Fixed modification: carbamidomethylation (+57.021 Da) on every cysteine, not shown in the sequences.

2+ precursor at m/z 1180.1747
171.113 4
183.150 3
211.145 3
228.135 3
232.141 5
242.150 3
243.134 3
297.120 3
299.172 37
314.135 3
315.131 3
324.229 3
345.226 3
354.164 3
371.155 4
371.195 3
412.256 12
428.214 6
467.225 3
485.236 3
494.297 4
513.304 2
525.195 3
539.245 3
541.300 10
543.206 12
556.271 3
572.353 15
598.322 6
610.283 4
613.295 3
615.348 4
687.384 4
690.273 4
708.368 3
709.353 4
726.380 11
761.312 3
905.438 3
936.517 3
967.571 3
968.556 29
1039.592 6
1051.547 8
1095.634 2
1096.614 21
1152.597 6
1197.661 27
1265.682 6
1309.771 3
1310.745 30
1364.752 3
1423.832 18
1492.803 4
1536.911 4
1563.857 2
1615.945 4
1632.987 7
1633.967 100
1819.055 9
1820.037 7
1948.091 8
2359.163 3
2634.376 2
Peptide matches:
1. AVQIEGQPIILTGAPALN[Deamidated]NLLGR, 98%
Modified residues: deamidation on N18
Elemental formula: C105H179N29O32
Error: +3.3 ppm
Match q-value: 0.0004
Precursor neutral mass: 2358.335 Da
Order not fixed by the main ion series: A1-V2, P15-L17, N19-L20, G22-R23
Ion assignments: b2 at 171.113; PI-28 internal at 183.150; PI internal at 211.145; VQ internal at 228.135; y2 at 232.141; QI internal at 242.150; IE internal at 243.134; EGQ-18 internal at 297.120; b3 at 299.172; EGQ internal at 315.131; PII internal at 324.229; y3 at 345.226; QIE internal at 371.195; b4 at 412.256; QIEG internal at 428.214; a5 at 513.304; b5 at 541.300; y5 at 572.353; b6 at 598.322; y6 at 687.384; b7-18 at 708.368; b7-17 at 709.353; b7 at 726.380; b9 at 936.517; y9 at 968.556; y10 at 1039.592; y11 at 1096.614; y12 at 1197.661; y13 at 1310.745; y14 at 1423.832; y15 at 1536.911; y16-18 at 1615.945; y16 at 1633.967; y18 at 1819.055; y19 at 1948.091

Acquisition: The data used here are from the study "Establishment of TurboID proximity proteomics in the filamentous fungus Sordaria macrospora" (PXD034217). Sample organism: Sordaria macrospora. Proteolytic enzyme: trypsin. MS/MS acquired on Q Exactive HF. Charge deconvolution was applied to those fragments whose charge was readable.